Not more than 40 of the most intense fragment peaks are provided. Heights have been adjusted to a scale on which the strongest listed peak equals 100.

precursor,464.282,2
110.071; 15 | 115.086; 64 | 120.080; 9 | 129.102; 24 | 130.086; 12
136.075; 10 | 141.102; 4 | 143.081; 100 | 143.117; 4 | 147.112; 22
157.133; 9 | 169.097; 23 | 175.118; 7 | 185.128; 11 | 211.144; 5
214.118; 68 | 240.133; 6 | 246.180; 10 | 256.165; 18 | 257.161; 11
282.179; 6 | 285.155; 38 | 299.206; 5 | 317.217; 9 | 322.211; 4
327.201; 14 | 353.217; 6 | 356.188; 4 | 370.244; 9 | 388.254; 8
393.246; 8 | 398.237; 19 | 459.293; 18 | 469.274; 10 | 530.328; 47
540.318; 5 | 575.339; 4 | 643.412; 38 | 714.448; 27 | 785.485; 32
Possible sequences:
1) AAAALAAAAVK (99%)
Elemental formula: C41H74N12O12
Theoretical neutral mass: 926.5549 Da
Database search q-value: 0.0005
From protein: SWI/SNF complex subunit SMARCC2 (SMARCC2, Q8TAQ2)
Taxon: Homo sapiens
Neutral mass: 926.549 Da
Peptide ends: one end was not made by the enzyme
Fragment annotation: 115.086 (a2), 129.102 (y1-H2O), 130.086 (y1-NH3), 143.081 (b2), 147.112 (y1), 157.133 (internal-AL-CO), 185.128 (internal-AL), 214.118 (b3), 246.180 (y2), 256.165 (internal-AAL), 257.161 (a4), 285.155 (b4), 299.206 (y3-H2O), 317.217 (y3), 322.211 (y7(2+)), 327.201 (internal-AAAL), 370.244 (y4-H2O), 388.254 (y4), 393.246 (y9(2+)), 398.237 (b5), 459.293 (y5), 469.274 (b6), 530.328 (y6), 540.318 (b7), 643.412 (y7), 714.448 (y8), 785.485 (y9)

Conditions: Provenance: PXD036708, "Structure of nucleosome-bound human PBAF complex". Sampled organism(s): Homo sapiens. Conditions of this sample: strain: Expi293F; material: purified recombinant PBAF complex bound to acetylated nucleosome; treatment: DSS cross-linking with ADP-BeF3. enzyme=trypsin. MS instrument: Q Exactive | fragmentation: HCD.